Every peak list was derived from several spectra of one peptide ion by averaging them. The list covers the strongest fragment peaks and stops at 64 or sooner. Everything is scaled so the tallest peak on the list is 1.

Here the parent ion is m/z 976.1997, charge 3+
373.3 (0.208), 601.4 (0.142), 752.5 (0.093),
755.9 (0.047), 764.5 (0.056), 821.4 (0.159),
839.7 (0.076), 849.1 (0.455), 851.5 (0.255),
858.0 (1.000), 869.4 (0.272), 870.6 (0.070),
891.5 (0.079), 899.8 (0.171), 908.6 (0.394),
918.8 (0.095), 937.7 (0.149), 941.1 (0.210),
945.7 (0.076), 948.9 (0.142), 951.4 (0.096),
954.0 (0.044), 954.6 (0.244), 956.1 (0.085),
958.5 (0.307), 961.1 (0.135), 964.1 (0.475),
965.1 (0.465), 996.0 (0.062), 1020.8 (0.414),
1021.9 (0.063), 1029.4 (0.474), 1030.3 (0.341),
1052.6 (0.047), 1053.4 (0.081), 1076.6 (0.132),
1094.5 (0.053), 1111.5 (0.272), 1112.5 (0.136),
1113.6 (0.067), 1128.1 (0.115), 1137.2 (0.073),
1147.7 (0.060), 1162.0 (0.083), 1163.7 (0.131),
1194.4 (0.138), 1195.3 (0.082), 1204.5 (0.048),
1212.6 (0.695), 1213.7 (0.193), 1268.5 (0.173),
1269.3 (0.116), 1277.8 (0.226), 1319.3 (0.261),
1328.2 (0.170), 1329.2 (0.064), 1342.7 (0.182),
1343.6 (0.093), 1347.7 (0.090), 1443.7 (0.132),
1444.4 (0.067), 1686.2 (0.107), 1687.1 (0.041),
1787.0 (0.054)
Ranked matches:
  EILEAVTIIETPPM[+15.9949]VVVGVVGYVETPR (0.90)
Explained intensity: 60%
Backbone bonds with an ion: 11 of 26
Organism: Schizosaccharomyces pombe
Fragment ions: y3 (373.3), y5 (601.4), y6 (764.5), y7 (821.4), y16-18^2 (849.1), b8-18 (851.5), y16^2 (858.0), b8 (869.4), b8 13C (870.6), y17^2 (908.6), b18-18^2 (945.7), b18^2 (954.6), y18-18^2 (964.1), y19^2 (1029.4), b20^2 (1053.4), y10 (1076.6), b10-17 (1094.5), b10 (1111.5), b10 13C (1112.5), y21-17^2 or y21-18^2 (1128.1), b22^2 (1163.7), b11 (1212.6), b11 13C (1213.7), b24^2 (1277.8), b25-18^2 (1319.3), b25^2 (1328.2), y25^2 (1342.7)

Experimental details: The sample is from Schizosaccharomyces pombe. Precursors were fragmented using CID. Expect fragment mass errors of up to 0.5 m/z.